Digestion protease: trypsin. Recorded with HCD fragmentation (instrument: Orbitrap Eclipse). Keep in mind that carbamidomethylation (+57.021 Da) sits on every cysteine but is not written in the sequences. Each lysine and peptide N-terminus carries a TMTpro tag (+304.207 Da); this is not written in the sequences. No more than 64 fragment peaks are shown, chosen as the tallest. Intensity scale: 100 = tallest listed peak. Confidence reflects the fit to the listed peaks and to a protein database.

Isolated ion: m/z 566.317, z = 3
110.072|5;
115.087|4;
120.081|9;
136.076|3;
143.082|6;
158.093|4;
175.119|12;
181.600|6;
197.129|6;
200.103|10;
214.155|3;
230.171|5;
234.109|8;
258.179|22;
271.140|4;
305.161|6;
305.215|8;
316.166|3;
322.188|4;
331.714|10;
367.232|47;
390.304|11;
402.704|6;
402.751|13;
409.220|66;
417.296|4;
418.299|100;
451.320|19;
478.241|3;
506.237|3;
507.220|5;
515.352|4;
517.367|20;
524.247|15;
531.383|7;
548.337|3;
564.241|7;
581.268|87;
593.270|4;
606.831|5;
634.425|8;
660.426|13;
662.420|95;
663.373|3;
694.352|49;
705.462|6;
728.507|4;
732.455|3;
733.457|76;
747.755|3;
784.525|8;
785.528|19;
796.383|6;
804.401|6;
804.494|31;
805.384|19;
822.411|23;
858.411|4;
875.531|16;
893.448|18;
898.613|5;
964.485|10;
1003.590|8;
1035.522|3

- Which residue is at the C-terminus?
  Arginine, symbol R.

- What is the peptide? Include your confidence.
  1. LPFAAAQIGN[Deamidated]SFR (0.99)

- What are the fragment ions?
  115.09,internal AA-CO
120.08,imm(F)
143.08,internal AA
158.09,y(1)-NH3
175.12,y(1)
200.10,internal AQ
271.14,internal AAQ
305.16,y(2)-NH3
305.22,whole tag
316.17,internal PFA
322.19,y(2)
390.30,a(1)
402.70,y(7)-H2O++
409.22,y(3)
418.30,b(1)
506.24,y(4)-H2O
507.22,y(4)-NH3
515.35,b(2)
524.25,y(4)
564.24,y(5)-NH3
581.27,y(5)
634.43,a(3)
662.42,b(3)
694.35,y(6)
705.46,a(4)
733.46,b(4)
804.40,y(7)-H2O
804.49,b(5)
805.38,y(7)-NH3
822.41,y(7)
875.53,b(6)
893.45,y(8)
964.49,y(9)
1003.59,b(7)
1035.52,y(10)

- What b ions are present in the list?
  b1, b2, b3, b4, b5, b6 and b7.

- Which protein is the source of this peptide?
  Glycine--tRNA ligase (Gars1, Q9CZD3), residues 309 to 321.

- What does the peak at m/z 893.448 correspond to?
  m/z 893.448 represents y(8), namely the last 8 residues (AQIGNSFR), charge 1+.